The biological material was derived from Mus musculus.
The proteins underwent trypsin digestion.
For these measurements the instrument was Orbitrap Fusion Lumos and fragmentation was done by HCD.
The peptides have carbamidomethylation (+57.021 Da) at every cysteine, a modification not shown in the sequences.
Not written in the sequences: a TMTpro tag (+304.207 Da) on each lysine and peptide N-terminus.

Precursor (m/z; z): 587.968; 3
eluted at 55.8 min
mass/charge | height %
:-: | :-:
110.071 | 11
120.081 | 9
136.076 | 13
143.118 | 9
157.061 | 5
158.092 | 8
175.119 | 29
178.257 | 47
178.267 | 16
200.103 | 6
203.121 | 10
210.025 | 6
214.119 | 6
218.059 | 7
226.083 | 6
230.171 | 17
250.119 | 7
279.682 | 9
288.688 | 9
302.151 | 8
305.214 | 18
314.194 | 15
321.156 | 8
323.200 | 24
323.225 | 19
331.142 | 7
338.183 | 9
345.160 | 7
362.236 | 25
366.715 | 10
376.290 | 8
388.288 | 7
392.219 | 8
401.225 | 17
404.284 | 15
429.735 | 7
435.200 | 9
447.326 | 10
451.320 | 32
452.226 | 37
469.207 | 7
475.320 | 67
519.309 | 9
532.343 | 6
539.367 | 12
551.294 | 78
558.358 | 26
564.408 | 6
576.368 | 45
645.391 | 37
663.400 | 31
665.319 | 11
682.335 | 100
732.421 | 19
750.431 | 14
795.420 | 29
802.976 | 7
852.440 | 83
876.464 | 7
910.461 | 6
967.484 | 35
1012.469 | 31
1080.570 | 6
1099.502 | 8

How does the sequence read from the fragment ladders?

Precursor (3+) at m/z 587.968: neutral mass 1760.882 Da.

Reading from the C-terminal end, the y series starts at water plus a proton (19.018):
y1 175.119: +156.101 = R
y2 338.183: +163.064 = Y
y3 452.226: +114.043 = N
y4 551.294: +99.068 = V
y5 682.335: +131.041 = M
y6 795.420: +113.085 = L/I
y7 852.440: +57.020 = G
y8 1012.469: +160.029 = C(+57.02)
y9 1099.502: +87.033 = S
Final y -> MH+: 662.39 = an unassigned stretch

b series, reading in from the N-terminus, initial value a proton (1.007):
b1 362.236: +361.229 = G with the terminal +304.21
b2 475.320: +113.084 = L/I
b3 576.368: +101.048 = T
b4 663.400: +87.032 = S
b5 750.431: +87.031 = S
b6 910.461: +160.030 = C(+57.02)
b7 967.484: +57.023 = G
b8 1080.570: +113.086 = L/I

The peptide assignment is GLTSSCGLMVNYR, for which the calculated mass is 1760.887 Da. The masses do not tell L from I, so that choice is not read from the ladders.

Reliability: confident, 99%
Annotation: 136.076 imm. Y, 158.092 y1-NH3, 175.119 y1, 214.119 int VN, 218.059 int CG, 302.151 int GLM, 305.214 whole tag, 321.156 y2-NH3, 331.142 int CGL, 338.183 y2, 345.160 int MVN, 362.236 b1, 401.225 int GLMV, 435.200 y3-NH3, 447.326 a2, 452.226 y3, 475.320 b2, 551.294 y4, 558.358 b3-H2O, 576.368 b3, 645.391 b4-H2O, 663.400 b4, 682.335 y5, 732.421 b5-H2O, 750.431 b5, 795.420 y6, 852.440 y7, 910.461 b6, 967.484 b7, 1012.469 y8, 1080.570 b8, 1099.502 y9